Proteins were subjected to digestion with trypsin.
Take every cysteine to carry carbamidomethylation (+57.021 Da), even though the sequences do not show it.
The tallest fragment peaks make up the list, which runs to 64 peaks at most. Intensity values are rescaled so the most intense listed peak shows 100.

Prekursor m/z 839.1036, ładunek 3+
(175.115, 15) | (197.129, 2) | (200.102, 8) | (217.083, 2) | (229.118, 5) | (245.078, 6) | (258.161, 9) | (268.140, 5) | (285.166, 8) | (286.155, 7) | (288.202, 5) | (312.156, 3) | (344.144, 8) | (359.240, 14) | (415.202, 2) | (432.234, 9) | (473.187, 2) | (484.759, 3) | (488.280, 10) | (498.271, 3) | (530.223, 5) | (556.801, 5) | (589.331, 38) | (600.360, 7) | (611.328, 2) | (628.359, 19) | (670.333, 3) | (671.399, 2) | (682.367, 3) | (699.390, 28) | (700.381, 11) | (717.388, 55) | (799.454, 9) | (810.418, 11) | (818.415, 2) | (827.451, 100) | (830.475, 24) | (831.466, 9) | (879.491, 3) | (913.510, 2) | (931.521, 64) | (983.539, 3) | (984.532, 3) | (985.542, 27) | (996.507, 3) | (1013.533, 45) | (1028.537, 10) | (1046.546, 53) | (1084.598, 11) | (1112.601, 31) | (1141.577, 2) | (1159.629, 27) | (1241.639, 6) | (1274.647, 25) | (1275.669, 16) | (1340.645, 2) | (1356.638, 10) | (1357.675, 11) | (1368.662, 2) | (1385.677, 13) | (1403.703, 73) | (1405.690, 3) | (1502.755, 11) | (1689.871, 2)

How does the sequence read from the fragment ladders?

The precursor ion (m/z 839.1036, charge 3+) has a neutral mass of 2514.289 Da.

From a start of water plus a proton (19.018), the y ions read from the C-terminal end:
y2 288.202: +269.184 = perhaps L/I + R (order unknown)
y3 359.240: +71.038 = A
y4 488.280: +129.040 = E
y5 589.331: +101.051 = T
y6 717.388: +128.057 = Q
y7 830.475: +113.087 = L/I
y8 931.521: +101.046 = T
y9 1046.546: +115.025 = D
y10 1159.629: +113.083 = L/I
y11 1274.647: +115.018 = D
y12 1403.703: +129.056 = E
y13 1502.755: +99.052 = V
Beyond the last y ion, up to the whole peptide (MH+): 1012.54 = a gap, not read here

b-ion ladder, read starting at the N-terminus, from a single proton (1.007):
b2 285.166: +284.159 = perhaps Q + R (order unknown)
b3 432.234: +147.068 = F
b5 628.359: +196.125 = perhaps P + V (order unknown)
b6 699.390: +71.031 = A
b7 827.451: +128.061 = Q
b8 1013.533: +186.082 = W
b9 1112.601: +99.068 = V
b10 1241.639: +129.038 = E

So far the sequence reads {284.159}F{196.125}AQWVEDLDTLQTEA{269.184}, with masses in place of the unread parts. Each L may be isoleucine.

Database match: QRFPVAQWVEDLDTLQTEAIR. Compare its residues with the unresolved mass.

QR weighs 284.160, for the gap of 284.159.
PV weighs 196.121, for the gap of 196.125.
IR weighs 269.185, for the gap of 269.184.
Peptide mass: 2514.287 Da (calculated).

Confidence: almost certain, 98%
Peaks accounted for: 197.129 PV internal | 200.102 AQ internal | 217.083 DT internal | 229.118 VE internal | 245.078 ED internal | 258.161 WV-CO internal | 268.140 b2-NH3 | 285.166 b2 | 286.155 WV internal | 288.202 y2 | 344.144 VED internal | 359.240 y3 | 415.202 b3-NH3 | 432.234 b3 | 473.187 EDLD internal | 488.280 y4 | 498.271 b8-H2O 2+ | 530.223 WVED internal | 556.801 b9 2+ | 589.331 y5 | 600.360 a5 | 611.328 b5-NH3 | 628.359 b5 | 670.333 b11-NH3 2+ | 671.399 a6 | 682.367 b6-NH3 | 699.390 b6 | 717.388 y6 | 799.454 a7 | 810.418 b7-NH3 | 827.451 b7 | 830.475 y7 | 913.510 y8-H2O | 931.521 y8 | 996.507 b8-NH3 | 1013.533 b8 | 1028.537 y9-H2O | 1046.546 y9 | 1084.598 a9 | 1112.601 b9 | 1159.629 y10 | 1241.639 b10 | 1274.647 y11 | 1385.677 y12-H2O | 1403.703 y12 | 1502.755 y13